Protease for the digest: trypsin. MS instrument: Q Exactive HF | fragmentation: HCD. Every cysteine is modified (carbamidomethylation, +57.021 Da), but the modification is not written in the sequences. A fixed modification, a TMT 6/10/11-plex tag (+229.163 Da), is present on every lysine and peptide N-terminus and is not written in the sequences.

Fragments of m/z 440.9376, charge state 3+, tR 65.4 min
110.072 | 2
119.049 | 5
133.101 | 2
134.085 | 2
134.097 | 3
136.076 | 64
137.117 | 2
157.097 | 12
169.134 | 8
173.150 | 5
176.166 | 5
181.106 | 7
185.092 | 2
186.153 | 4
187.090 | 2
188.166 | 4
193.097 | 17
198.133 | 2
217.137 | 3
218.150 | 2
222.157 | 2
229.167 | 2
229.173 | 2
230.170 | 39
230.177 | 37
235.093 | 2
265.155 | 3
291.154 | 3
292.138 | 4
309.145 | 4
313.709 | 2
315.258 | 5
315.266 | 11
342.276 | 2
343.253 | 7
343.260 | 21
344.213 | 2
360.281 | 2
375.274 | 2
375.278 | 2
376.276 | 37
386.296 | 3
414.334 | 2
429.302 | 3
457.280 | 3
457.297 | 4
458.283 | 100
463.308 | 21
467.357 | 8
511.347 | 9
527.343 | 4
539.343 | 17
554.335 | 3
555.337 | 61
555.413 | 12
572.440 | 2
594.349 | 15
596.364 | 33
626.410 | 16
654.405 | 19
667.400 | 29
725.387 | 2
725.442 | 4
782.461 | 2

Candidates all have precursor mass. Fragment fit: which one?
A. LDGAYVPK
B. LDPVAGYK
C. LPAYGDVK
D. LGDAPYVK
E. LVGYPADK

B fits best.

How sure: 99%
Fragment assignments: 376.28 is y1 | 539.34 is y2 | 596.36 is y3 | 667.40 is y4 | 343.25 is b1 | 458.28 is b2 | 555.34 is b3 | 654.41 is b4 | 725.44 is b5 | 782.46 is b6 | 315.26 is a1 | 527.34 is a3 | 626.41 is a4 | 136.08 is immonium Y | 230.17 is tag ion